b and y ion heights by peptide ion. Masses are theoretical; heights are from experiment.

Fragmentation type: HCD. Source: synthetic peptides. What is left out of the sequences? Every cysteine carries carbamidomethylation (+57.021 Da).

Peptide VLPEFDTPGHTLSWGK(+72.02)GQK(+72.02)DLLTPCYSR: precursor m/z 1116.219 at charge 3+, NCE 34
<175.119, 9999> [y1]
<213.160, 3274> [b2]
<262.151, 2597> [y2]
<425.214, 1452> [y3]
<1637.796, 1671> [b15]

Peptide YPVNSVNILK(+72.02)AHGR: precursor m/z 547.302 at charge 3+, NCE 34
<175.119, 2318> [y1]
<185.103, 525> [y3 2+]
<220.622, 321> [y4 2+]
<232.140, 1905> [y2]
<261.123, 1377> [b2]
<320.680, 873> [y5 2+]
<360.192, 286> [b3]
<369.199, 3064> [y3]
<377.222, 858> [y6 2+]
<433.764, 419> [y7 2+]
<440.236, 6118> [y4]
<474.235, 268> [b4]
<490.785, 726> [y8 2+]
<540.320, 509> [y9 2+]
<561.267, 544> [b5]
<583.836, 503> [y10 2+]
<636.353, 1157> [b11 2+]
<640.353, 9999> [y5]
<640.857, 1562> [y11 2+]
<660.335, 420> [b6]
<690.391, 1114> [y12 2+]
<738.918, 223> [y13 2+]
<753.437, 6464> [y6]
<774.378, 2159> [b7]
<866.521, 1467> [y7]
<887.462, 1047> [b8]
<980.564, 3733> [y8]
<1000.546, 180> [b9]
<1079.632, 602> [y9]
<1166.664, 617> [y10]
<1280.707, 395> [y11]

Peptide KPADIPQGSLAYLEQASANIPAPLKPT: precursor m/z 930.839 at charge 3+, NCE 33
<217.118, 9968> [y2]
<226.155, 2426> [b2]
<297.192, 809> [b3]
<345.213, 8343> [y3]
<412.219, 2320> [b4]
<504.280, 470> [b10 2+]
<525.303, 8335> [b5]
<539.798, 2324> [b11 2+]
<555.350, 9999> [y5]
<621.330, 2631> [b12 2+]
<677.872, 955> [b13 2+]
<723.440, 9679> [y7]
<742.393, 977> [b14 2+]
<750.414, 1002> [b7]
<806.422, 828> [b15 2+]
<807.436, 880> [b8]
<836.524, 1084> [y8]
<841.941, 1220> [b16 2+]
<894.468, 1406> [b9]
<950.567, 1287> [y9]
<1007.552, 1818> [b10]
<1021.604, 2162> [y10]
<1034.539, 690> [b20 2+]
<1078.589, 6011> [b11]
<1108.636, 4160> [y11]
<1179.673, 2908> [y12]
<1241.652, 6261> [b12]
<1307.732, 1425> [y13]
<1354.737, 2826> [b13]
<1436.774, 1458> [y14]
<1483.779, 2412> [b14]
<1611.838, 631> [b15]
<1682.875, 935> [b16]
<1840.944, 530> [b18]

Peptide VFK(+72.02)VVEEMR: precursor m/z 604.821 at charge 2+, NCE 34
<175.119, 5165> [y1]
<247.144, 991> [b2]
<306.159, 2087> [y2]
<435.202, 1280> [y3]
<447.260, 3786> [b3]
<481.752, 512> [y7 2+]
<555.287, 373> [y8 2+]
<564.245, 2007> [y4]
<645.397, 5039> [b5]
<663.313, 7411> [y5]
<762.381, 9999> [y6]
<962.498, 8656> [y7]
<1109.566, 1061> [y8]

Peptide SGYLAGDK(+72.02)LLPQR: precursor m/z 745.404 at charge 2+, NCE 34
<145.061, 198> [b2]
<175.119, 2297> [y1]
<303.178, 527> [y2]
<308.124, 6005> [b3]
<400.230, 9892> [y3]
<413.761, 125> [y6 2+]
<421.208, 1047> [b4]
<492.245, 551> [b5]
<513.314, 2846> [y4]
<626.398, 1620> [y5]
<664.294, 229> [b7]
<826.515, 3547> [y6]
<864.410, 366> [b8]
<941.541, 1472> [y7]
<998.563, 9647> [y8]
<1069.600, 9999> [y9]
<1182.684, 2068> [y10]

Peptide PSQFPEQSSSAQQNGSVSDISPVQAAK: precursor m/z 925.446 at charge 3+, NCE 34
<147.113, 2001> [y1]
<218.150, 2088> [y2]
<289.187, 1262> [y3]
<313.151, 4279> [b3]
<417.246, 1611> [y4]
<460.219, 4194> [b4]
<613.367, 5771> [y6]
<700.399, 5742> [y7]
<813.483, 2817> [y8]
<814.373, 2265> [b7]
<901.405, 2004> [b8]
<928.510, 2649> [y9]
<1015.542, 9999> [y10]
<1114.610, 2649> [y11]
<1258.664, 1542> [y13]

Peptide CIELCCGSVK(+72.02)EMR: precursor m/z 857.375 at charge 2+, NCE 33
<175.119, 9999> [y1]
<306.159, 4772> [y2]
<435.202, 2536> [y3]
<635.318, 4912> [y4]
<734.387, 2386> [y5]
<821.419, 1282> [y6]
<878.440, 9848> [y7]

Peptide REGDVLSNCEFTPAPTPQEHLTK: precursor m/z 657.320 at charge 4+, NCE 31
<147.113, 8168> [y1]
<248.160, 2627> [y2]
<361.245, 263> [y3]
<379.196, 1704> [b7 2+]
<426.732, 3405> [y7 2+]
<436.217, 359> [b8 2+]
<458.199, 5341> [b4]
<498.303, 1526> [y4]
<516.232, 1968> [b9 2+]
<525.783, 7280> [y9 2+]
<532.607, 401> [y14 3+]
<557.268, 9433> [b5]
<609.828, 6376> [y11 2+]
<627.346, 695> [y5]
<654.288, 437> [b11 2+]
<660.351, 288> [y12 2+]
<670.352, 6493> [b6]
<704.812, 788> [b12 2+]
<757.384, 2751> [b7]
<798.407, 1554> [y14 2+]
<852.457, 9999> [y7]
<871.427, 3938> [b8]
<878.422, 1019> [y15 2+]
<953.505, 1048> [y8]
<978.960, 1722> [y17 2+]
<1031.458, 377> [b9]
<1050.558, 7270> [y9]
<1133.513, 264> [b20 2+]
<1160.500, 827> [b10]
<1218.648, 3178> [y11]

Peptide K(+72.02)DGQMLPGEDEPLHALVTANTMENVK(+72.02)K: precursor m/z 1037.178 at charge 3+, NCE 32
<147.113, 302> [y1]
<316.150, 1795> [b2]
<347.229, 1294> [y2]
<373.172, 826> [b3]
<446.297, 368> [y3]
<501.230, 2158> [b4]
<560.340, 569> [y4]
<632.271, 1316> [b5]
<689.383, 325> [y5]
<745.355, 1597> [b6]
<810.372, 21> [b14 2+]
<814.427, 488> [y14 2+]
<820.423, 134> [y6]
<842.408, 15> [b7]
<845.891, 22> [b15 2+]
<899.429, 30> [b8]
<919.496, 487> [y16 2+]
<921.471, 331> [y7]
<984.017, 1046> [y17 2+]
<1028.472, 44> [b9]
<1035.514, 630> [y8]
<1041.530, 176> [y18 2+]
<1095.031, 49> [b20 2+]
<1106.052, 287> [y19 2+]
<1106.551, 595> [y9]
<1134.562, 709> [y20 2+]
<1143.499, 12> [b10]
<1183.089, 9999> [y21 2+]
<1207.599, 1210> [y10]
<1239.631, 890> [y22 2+]
<1272.541, 137> [b11]
<1275.596, 12> [b23 2+]
<1305.151, 1360> [y23 2+]
<1306.667, 1097> [y11]
<1369.180, 28> [y24 2+]
<1397.691, 552> [y25 2+]
<1419.751, 532> [y12]
<1455.205, 163> [y26 2+]
<1482.210, 93> [b26 2+]
<1482.678, 50> [b13]
<1490.788, 472> [y13]
<1619.737, 39> [b14]
<1627.847, 262> [y14]
<1837.984, 165> [y16]
<1902.927, 65> [b17]
<1967.027, 44> [y17]